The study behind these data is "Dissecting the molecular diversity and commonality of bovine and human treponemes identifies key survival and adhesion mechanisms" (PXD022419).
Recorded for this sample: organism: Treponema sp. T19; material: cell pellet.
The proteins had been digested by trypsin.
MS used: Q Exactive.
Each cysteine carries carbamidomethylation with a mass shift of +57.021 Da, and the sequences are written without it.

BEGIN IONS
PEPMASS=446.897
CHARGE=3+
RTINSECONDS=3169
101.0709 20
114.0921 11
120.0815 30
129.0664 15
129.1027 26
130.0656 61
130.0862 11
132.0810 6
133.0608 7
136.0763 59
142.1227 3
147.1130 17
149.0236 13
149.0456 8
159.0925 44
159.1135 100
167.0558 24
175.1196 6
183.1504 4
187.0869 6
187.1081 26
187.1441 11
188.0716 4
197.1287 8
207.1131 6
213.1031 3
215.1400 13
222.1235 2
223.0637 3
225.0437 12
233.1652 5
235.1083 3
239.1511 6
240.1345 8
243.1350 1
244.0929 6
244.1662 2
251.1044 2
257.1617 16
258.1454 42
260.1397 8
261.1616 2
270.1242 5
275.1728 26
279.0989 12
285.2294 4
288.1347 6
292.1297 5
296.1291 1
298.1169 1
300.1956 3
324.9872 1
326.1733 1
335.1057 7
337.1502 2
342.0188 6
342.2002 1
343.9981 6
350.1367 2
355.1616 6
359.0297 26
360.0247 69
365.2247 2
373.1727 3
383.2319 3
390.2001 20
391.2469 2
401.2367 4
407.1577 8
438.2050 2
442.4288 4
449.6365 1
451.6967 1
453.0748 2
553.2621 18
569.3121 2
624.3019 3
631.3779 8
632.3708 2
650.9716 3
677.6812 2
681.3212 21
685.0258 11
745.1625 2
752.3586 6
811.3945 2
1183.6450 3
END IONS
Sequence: SVLTWAGAYDQK
Confidence: 99%
Formula: C61H91N15O19
Monoisotopic mass: 1337.6616 Da
Bonds covered: 10 of 11
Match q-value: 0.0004
From protein: Peptidase S9 prolyl oligopeptidase catalytic domain-containing protein (HMPREF9195_01366, A0AA87NQJ8)
Position in protein: 161-172
Annotated peaks:
  159.1135 a(2)
  136.0763 Y immonium
  159.0925 W immonium
  258.1454 y(2)-NH3
  187.1081 b(2)
  129.1027 y(1)-H2O
  275.1728 y(2)
  681.3212 y(6)
  101.0709 Q immonium
  390.2001 y(3)
  553.2621 y(4)
  147.1130 y(1)
  257.1617 y(2)-H2O
  129.0664 internal-AG
  215.1400 internal-LT
  279.0989 internal-YD
  187.1441 internal-LT-CO
  130.0862 y(1)-NH3
  407.1577 internal-YDQ
  260.1397 internal-TW-CO
  197.1287 internal-LT-H2O
  187.0869 y(3)-NH3^2
  244.0929 internal-DQ
  288.1347 internal-TW
  752.3586 y(7)
  207.1131 internal-AY-CO
  270.1242 internal-TW-H2O
  292.1297 internal-GAY
  401.2367 b(4)
  383.2319 b(4)-H2O
  235.1083 internal-AY
  373.1727 y(3)-NH3
  624.3019 y(5)
  300.1956 b(3)
  569.3121 b(5)-H2O
  251.1044 internal-YD-CO
  350.1367 internal-AYD